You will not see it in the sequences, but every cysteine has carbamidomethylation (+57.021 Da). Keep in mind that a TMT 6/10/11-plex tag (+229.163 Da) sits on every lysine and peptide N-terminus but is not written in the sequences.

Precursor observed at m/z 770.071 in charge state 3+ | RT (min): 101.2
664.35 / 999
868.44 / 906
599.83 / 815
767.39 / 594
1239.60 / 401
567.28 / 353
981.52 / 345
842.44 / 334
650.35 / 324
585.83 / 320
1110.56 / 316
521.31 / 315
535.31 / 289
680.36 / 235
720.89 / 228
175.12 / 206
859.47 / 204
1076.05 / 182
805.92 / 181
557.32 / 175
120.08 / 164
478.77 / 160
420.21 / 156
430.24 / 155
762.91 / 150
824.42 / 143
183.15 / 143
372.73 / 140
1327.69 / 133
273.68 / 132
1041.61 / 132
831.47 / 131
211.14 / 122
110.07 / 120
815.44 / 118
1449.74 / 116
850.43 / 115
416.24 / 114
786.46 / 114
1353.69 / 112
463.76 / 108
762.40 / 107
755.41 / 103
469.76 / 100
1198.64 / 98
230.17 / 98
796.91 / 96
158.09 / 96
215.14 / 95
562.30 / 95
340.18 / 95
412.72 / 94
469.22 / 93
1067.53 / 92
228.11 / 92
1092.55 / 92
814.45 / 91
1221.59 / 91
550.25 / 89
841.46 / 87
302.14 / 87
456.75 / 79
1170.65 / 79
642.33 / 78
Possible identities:
  SRTPTSPLEELTSLFTSGR	99%
Mods: only the fixed ones; Share of listed intensity explained: 76%; Cleavages seen: 11 of 18; Protein: Neuronal tyrosine-phosphorylated phosphoinositide-3-kinase adapter 2 (Nyap2, Q8BM65); Location: 533-551; Taxon: Mus musculus; Measured neutral mass: 2307.191 Da; Residues the ladder does not order: S1-S6, T16-G18
Peak identities: 120.08 immonium F; 158.09 y1-NH3; 175.12 y1; 183.15 int PL-CO; 211.14 int PL; 215.14 int LT; 230.17 whole tag; 302.14 y3-NH3; 340.18 int PLE; 420.21 y4; 430.24 b6²⁺; 469.22 int PLEE; 469.76 b7-H2O²⁺; 478.77 b7²⁺; 535.31 b8²⁺; 550.25 y5-NH3; 557.32 b3-NH3; 567.28 y5; 599.83 b9²⁺; 664.35 b10²⁺; 680.36 y6; 720.89 b11²⁺; 755.41 b5-NH3; 762.40 b12-H2O²⁺; 762.91 b12-H2O²⁺ iso1; 767.39 y7; 805.92 b13-H2O²⁺; 831.47 a6; 841.46 b6-H2O; 842.44 b6-NH3; 850.43 y8-H2O; 859.47 b6; 868.44 y8; 981.52 y9; 1092.55 y10-H2O; 1110.56 y10; 1170.65 a9; 1198.64 b9; 1221.59 y11-H2O; 1239.60 y11; 1327.69 b10; 1449.74 y13

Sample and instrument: The sample under study is from Mus musculus. Sample conditions: run type: fraction series; material: striatum; mixed conditions: vehicle + L-dopa and sitagliptin + L-dopa; fraction: fraction 01. Peptides were generated by digestion with trypsin. Instrument used: Orbitrap Exploris 240. Fragmentation used: HCD.